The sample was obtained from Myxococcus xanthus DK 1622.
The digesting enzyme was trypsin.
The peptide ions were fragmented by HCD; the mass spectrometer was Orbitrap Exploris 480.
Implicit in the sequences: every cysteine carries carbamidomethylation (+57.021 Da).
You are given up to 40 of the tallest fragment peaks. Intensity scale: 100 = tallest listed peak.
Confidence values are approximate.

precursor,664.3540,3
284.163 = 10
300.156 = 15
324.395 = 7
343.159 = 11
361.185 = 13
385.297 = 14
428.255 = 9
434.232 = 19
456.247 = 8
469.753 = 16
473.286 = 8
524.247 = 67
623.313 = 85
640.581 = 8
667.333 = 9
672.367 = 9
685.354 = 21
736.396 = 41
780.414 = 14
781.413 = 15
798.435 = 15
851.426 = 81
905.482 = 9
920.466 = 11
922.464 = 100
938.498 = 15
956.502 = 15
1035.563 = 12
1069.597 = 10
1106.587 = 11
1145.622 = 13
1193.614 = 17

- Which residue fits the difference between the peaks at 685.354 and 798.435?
  That is a gap of 113.081, so it matches leucine or isoleucine (L/I) (residue mass 113.084).

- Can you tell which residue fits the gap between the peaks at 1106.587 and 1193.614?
  That is a gap of 87.027, so it matches serine (S) (residue mass 87.032).

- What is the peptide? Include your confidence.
  VENLQTISAIADLVYDAR
Confidence: 99%

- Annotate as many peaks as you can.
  {"internal IAD": 300.156, "b3": 343.159, "y3": 361.185, "b4": 456.247, "y4": 524.247, "y5": 623.313, "b6-H2O": 667.333, "b6": 685.354, "y6": 736.396, "b7-H2O": 780.414, "b7-NH3": 781.413, "b7": 798.435, "y7": 851.426, "y8": 922.464, "b9-H2O": 938.498, "b9": 956.502, "y9": 1035.563, "b10": 1069.597, "y10": 1106.587, "y11": 1193.614}

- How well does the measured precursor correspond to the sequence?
  The calculated m/z equals 664.3530; accordingly, the error equals +1.5 ppm.

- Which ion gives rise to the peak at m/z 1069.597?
  The peak at m/z 1069.597 is b10: the first 10 residues (VENLQTISAI), charge 1+.

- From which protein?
  Carrier domain-containing protein (MXAN_4291, Q1D4F7), residues 65 to 82.